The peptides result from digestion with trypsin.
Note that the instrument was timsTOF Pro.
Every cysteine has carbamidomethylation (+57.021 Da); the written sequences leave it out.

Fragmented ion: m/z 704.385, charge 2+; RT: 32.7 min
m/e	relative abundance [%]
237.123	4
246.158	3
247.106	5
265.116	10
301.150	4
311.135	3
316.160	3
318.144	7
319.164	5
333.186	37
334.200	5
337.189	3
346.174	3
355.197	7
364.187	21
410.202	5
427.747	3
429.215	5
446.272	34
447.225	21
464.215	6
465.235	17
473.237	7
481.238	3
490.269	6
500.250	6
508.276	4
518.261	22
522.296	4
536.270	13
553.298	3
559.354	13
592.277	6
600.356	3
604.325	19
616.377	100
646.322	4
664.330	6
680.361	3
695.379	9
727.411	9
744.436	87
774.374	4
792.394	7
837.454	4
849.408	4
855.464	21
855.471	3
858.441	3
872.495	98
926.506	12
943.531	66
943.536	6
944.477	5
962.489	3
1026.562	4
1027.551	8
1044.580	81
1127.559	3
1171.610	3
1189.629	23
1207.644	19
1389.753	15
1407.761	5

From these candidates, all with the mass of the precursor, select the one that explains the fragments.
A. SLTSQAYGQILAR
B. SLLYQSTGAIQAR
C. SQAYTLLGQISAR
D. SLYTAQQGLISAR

Answer: D

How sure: very high
Peak annotations: 246.158: y2, 333.186: y3, 446.272: y4, 559.354: y5, 616.377: y6, 744.436: y7, 872.495: y8, 943.531: y9, 1044.580: y10, 1207.644: y11, 604.325: y11^2, 364.187: b3, 465.235: b4, 536.270: b5, 664.330: b6, 792.394: b7, 849.408: b8, 962.489: b9, 316.160: y3-NH3, 727.411: y7-NH3, 855.471: y8-NH3, 427.747: y8-H2O^2, 926.506: y9-NH3, 1026.562: y10-H2O, 1027.551: y10-NH3, 1189.629: y11-H2O, 346.174: b3-H2O, 447.225: b4-H2O, 518.261: b5-H2O, 646.322: b6-H2O, 774.374: b7-H2O, 944.477: b9-H2O, 508.276: a5, 695.379: parent-H2O^2, 1407.761: parent, 237.123: internal YT-CO, 247.106: internal YT-H2O, 265.116: internal YT, 301.150: internal TAQ, 464.215: internal YTAQ